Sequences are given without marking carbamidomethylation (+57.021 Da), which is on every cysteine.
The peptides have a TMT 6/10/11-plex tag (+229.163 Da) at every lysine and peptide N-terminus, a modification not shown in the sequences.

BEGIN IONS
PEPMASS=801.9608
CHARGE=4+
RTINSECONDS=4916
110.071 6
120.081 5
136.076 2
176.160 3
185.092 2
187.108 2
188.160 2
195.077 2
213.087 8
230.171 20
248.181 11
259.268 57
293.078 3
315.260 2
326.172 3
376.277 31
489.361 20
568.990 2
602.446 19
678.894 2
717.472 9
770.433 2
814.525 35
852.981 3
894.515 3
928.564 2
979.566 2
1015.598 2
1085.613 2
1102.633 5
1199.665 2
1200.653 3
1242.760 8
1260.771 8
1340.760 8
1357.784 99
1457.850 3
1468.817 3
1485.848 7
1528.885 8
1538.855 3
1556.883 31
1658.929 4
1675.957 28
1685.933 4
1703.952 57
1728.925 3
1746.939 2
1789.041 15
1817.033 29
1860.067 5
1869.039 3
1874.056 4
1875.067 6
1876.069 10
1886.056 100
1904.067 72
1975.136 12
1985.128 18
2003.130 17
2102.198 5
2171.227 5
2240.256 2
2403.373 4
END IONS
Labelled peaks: 376.28 = y1, 489.36 = y2, 602.45 = y3, 717.47 = y4, 814.53 = y5, 928.56 = y6, 1015.60 = y7, 1102.63 = y8, 1242.76 = b7, 1357.78 = b8, 1485.85 = b10, 1556.88 = b11, 1703.95 = b12, 1817.03 = b13, 1904.07 = b14, 2003.13 = b15, 2102.20 = b16, 1085.61 = y8-NH3, 1340.76 = b8-NH3, 1468.82 = b10-NH3, 770.43 = b11-NH3++, 1685.93 = b12-H2O, 1886.06 = b14-H2O, 1985.13 = b15-H2O, 2171.23 = b17-H2O, 1457.85 = a10, 1528.89 = a11, 1675.96 = a12, 1789.04 = a13, 1876.07 = a14, 1975.14 = a15, 185.09 = internal PD-CO, 187.11 = internal SV, 213.09 = internal PD, 326.17 = internal PDL, 120.08 = F immonium, 230.17 = intact tag
Candidate: GREELAKN(deam)GAAFISVVSSNPDLLK at M+1 - fairly confident, 90%
Chemical formula: C134[13C]12H242N33[15N]3O43; Explained intensity: 83%; Cleavages seen: 16 of 23; From protein: Aminopeptidase AmpS (ampS, P39762); Location: 87-110; Taxon: Bacillus subtilis

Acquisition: The specimen is from Bacillus subtilis PY79. Sample details: strain: PY79; material: mature spores; extract: high pH reversed-phase peptide fraction; fraction: 5. The enzyme used for digestion was trypsin. The peptides were measured on Orbitrap Fusion.